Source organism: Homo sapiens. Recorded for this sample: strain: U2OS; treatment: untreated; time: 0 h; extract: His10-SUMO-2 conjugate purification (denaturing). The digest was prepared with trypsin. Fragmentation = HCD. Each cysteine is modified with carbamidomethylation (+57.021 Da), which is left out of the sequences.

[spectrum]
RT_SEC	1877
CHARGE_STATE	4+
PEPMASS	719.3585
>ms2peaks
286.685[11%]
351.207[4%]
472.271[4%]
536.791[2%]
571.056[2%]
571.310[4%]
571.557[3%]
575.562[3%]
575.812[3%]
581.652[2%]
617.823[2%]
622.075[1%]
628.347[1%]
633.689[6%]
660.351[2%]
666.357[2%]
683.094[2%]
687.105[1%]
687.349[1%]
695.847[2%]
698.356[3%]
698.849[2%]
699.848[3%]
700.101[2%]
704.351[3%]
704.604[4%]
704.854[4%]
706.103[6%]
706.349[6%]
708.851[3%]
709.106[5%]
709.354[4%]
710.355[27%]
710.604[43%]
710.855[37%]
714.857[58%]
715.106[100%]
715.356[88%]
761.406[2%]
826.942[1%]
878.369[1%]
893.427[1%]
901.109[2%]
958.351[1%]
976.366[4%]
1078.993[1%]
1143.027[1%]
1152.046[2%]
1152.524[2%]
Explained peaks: 286.69: y4^2+, 351.21: y5^2+, 472.27: y7^2+, 536.79: y8^2+, 581.65: y13^3+, 622.08: y19^4+, 633.69: y14^3+, 714.86: p-H2O^4+, 715.11: p-NH3^4+, 715.36: p-NH3^4+ M+1, 958.35: b8-H2O, 976.37: b8, 1078.99: b17-NH3^2+, 1143.03: b18-H2O^2+, 1152.05: b18^2+
Peptide: EMEADERDRKREKEELEEIRQR
Assignment confidence: fairly confident
Other candidates: none found
PTMs: none | Formula: C115H196N40O44S | Intensity explained: 60% | Backbone bonds with an ion: 7 of 21 | From protein: RNA-binding protein 25 (RBM25, P49756) | Taxon: Homo sapiens | Stretches of unproven order: E1-E3, A4-D8, K10-E14, L16-E17, I19-R22